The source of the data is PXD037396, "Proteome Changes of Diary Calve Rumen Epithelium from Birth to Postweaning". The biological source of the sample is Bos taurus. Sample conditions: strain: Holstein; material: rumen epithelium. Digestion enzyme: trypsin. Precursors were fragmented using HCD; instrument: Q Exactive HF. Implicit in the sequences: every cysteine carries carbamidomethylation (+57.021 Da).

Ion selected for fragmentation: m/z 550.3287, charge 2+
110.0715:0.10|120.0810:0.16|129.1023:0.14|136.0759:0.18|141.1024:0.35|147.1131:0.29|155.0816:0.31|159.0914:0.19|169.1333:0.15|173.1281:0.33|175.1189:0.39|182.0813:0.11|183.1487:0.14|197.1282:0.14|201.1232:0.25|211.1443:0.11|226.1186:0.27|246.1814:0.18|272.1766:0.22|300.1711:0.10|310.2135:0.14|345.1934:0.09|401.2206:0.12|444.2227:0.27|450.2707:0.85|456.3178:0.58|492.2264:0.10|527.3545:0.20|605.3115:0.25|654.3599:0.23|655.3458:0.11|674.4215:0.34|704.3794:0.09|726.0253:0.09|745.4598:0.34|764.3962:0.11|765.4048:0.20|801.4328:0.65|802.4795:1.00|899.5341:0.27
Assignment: ISPGAFAPLVK
ID confidence: 99%
Other possibilities: none found
PTMs: none | Monoisotopic mass: 1098.6437 Da | Explained intensity: 61% | Measured neutral mass: 1098.643 Da
Fragment annotation: {"y8": 802.4795, "y9++": 450.2707, "y4": 456.3178, "y6": 674.4215, "y7": 745.4598, "a2": 173.1281, "int(PG)": 155.0816, "y1": 147.1131, "y9": 899.5341, "int(PGAFA)": 444.2227, "int(PGA)": 226.1186, "b2": 201.1232, "y5": 527.3545, "y2": 246.1814, "F immonium": 120.0810, "int(PLV)": 310.2135, "y1-H2O": 129.1023, "int(PL-CO)": 183.1487, "int(PL)": 211.1443}